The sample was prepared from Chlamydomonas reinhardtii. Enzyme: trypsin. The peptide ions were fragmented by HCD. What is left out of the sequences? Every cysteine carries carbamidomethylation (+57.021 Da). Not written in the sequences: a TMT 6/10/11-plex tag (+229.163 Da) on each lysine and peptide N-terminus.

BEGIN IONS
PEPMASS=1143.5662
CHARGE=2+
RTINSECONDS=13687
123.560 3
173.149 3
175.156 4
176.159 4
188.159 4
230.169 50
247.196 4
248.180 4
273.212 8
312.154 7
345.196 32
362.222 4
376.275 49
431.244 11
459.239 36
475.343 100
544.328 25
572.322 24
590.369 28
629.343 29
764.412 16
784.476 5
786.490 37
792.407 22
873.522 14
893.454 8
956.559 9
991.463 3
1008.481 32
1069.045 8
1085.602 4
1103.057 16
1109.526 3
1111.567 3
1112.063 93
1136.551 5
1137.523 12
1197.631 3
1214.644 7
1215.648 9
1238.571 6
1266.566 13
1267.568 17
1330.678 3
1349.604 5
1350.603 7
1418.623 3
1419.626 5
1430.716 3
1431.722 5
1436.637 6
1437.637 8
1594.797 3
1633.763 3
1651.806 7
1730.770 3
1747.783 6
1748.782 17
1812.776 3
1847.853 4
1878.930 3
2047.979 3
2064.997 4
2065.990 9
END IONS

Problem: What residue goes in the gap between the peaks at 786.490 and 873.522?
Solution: A residue mass of 87.032, that of serine (S), matches the observed gap of 87.032.

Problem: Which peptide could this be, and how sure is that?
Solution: DNLGYTDEEM[Oxidation]SPVDVK
Match confidence: secure

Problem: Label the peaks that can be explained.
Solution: y2 at 475.343, cleaved tag at 230.169, y1 at 376.275, y5 at 786.490, b2 at 459.239, b7 at 1008.481, b1 at 345.196, b4 at 629.343, y3 at 590.369, a3 at 544.328, b3 at 572.322, b5 at 792.407, b9 M+1 at 1267.568, a5 at 764.412, y6 at 873.522, b9 at 1266.566, b8 at 1137.523, a2 at 431.244, y7-CH4SO at 956.559, y9-CH4SO M+1 at 1215.648, b6 at 893.454, b11-CH4SO M+1 at 1437.637, internal PVD at 312.154, b10-CH4SO M+1 at 1350.603, y9-CH4SO at 1214.644, a9 at 1238.571, b14-CH4SO at 1747.783, b11-CH4SO at 1436.637, b10-CH4SO at 1349.604, y11-CH4SO M+1 at 1431.722, y8-CH4SO at 1085.602, b7-NH3 at 991.463, prec-CH4SO²⁺ at 1111.567, a8 at 1109.526, y11-CH4SO at 1430.716

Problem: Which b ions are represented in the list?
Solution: b1, b2, b3, b4, b5, b6, b7, b8 and b9.

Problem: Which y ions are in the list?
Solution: y1, y2, y3, y5 and y6.

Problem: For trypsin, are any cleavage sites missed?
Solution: Missed sites: 0.

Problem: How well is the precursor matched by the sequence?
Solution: Referenced to the computed m/z of 1143.5642, the error is +1.7 ppm.